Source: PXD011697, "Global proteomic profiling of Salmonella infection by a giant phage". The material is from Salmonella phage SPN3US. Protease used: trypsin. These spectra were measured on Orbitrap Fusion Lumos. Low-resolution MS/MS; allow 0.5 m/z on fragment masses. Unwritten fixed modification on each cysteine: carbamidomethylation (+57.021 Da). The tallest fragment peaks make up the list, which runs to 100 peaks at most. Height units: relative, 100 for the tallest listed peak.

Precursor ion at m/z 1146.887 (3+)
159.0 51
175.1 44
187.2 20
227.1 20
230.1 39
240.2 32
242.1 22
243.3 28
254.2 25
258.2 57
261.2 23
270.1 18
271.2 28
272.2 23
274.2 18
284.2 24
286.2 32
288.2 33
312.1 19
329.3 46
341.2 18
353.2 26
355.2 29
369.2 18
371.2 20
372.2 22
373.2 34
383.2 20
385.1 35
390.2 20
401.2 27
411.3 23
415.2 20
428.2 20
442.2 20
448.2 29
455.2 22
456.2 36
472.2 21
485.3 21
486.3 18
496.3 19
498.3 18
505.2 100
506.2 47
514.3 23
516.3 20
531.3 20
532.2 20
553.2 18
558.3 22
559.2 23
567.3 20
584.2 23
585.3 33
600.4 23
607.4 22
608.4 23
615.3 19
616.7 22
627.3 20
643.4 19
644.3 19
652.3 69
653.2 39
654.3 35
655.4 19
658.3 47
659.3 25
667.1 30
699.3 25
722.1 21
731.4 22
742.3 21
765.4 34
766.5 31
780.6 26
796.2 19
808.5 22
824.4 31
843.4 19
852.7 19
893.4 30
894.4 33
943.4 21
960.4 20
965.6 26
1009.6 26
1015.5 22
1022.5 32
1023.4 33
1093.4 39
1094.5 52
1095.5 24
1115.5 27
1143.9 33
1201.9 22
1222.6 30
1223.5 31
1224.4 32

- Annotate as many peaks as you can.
  y1 (175.1) | y2 (288.2) | y3 (448.2) | y4 (505.2) | y5 (652.3) | y6 (765.4) | y6++ (383.2) | y7 (893.4) | y8 (1022.5) | y9 (1093.4) | y10 (1222.6) | b3 (271.2) | b4 (385.1) | b5 (456.2) | b6 (584.2) | b7 (699.3) | b9 (960.4) | b15++ (780.6) | y2-H2O (270.1) | b9-NH3 (943.4) | a5 (428.2) | immonium W (159.0) | y5 isotope (653.2)

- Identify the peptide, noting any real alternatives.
  AAQNAQDNFATVTQVVSADWVEAEQLFGCLR 0.99

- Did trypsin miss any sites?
  Count: 0.

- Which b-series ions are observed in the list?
  b3, b4, b5, b6, b7, b9 and b15.